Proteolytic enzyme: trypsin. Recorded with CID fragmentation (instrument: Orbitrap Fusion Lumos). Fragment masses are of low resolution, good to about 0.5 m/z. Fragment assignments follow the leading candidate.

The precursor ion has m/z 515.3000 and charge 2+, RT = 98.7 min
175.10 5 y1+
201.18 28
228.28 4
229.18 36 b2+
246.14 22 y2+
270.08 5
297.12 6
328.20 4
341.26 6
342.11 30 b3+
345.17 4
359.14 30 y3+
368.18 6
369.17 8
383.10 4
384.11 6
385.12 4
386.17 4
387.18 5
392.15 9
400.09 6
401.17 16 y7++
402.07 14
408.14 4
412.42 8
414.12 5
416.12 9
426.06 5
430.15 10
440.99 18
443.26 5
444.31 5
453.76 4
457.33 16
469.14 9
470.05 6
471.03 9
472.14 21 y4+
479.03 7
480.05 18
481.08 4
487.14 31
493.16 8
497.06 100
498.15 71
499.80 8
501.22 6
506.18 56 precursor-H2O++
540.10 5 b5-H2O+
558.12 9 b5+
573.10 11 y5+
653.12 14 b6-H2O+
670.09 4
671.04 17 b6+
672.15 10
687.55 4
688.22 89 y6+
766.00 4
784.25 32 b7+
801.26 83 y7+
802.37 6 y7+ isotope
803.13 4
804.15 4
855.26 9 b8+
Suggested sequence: DLIDTILAR [0.99]
Modified residues: none
Chemical formula: C45H80N12O15
Monoisotopic mass: 1028.5866 Da
Precursor mass error: -1.1 ppm
Share of listed intensity explained: 48%
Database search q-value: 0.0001
Precursor neutral mass: 1028.585 Da
Residues whose order the peaks leave open: D1-L2